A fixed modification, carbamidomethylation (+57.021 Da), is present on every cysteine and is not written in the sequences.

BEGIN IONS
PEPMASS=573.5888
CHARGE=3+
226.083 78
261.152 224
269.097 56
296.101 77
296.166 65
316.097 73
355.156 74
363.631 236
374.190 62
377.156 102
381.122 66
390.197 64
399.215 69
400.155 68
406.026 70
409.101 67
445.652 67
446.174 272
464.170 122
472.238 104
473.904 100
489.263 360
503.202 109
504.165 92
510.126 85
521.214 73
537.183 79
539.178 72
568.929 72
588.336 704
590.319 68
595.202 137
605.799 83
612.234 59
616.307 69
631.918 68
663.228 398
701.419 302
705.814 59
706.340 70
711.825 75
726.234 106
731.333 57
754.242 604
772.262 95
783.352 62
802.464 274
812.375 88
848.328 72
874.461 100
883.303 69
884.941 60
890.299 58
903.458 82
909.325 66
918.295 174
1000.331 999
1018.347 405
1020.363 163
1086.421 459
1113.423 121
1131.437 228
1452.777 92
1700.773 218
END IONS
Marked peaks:
261.152 y2 +NK
390.197 y3 +E
489.263 y4 +V
588.336 y5 +V
701.419 y6 +L
802.464 y7 +T
377.156 b3 +QE[Dehydrated]H
537.183 b4 +C
269.097 b4(2+)
754.242 b6 +GC
1018.347 b8 +YT
1131.437 b9 +L
472.238 y4-NH3
731.333 y12-H2O(2+)
1000.331 b8-H2O
1113.423 b9-H2O
381.122 GCY internal
Best candidate: QE[Dehydrated]HCGCYTLVVENK
Certainty: likely, 65%
Other contenders: QEHCGCYT[Dehydrated]LVVENK, unlikely, 5%
Observed mass: 1717.745 Da

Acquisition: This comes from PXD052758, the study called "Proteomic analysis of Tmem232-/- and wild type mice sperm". Taxonomy: Mus musculus. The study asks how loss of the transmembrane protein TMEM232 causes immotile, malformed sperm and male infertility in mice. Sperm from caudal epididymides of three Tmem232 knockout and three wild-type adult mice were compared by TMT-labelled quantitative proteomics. Sample conditions: material: sperm from caudal epididymis; time: 8 weeks old; multiplexed genotypes: Tmem232 knockout and wild type. Protease for the digest: trypsin. Acquisition instrument: timsTOF Pro. These are deconvoluted peaks, so an ion of higher charge, the precursor included, can appear at its 1+ m/z.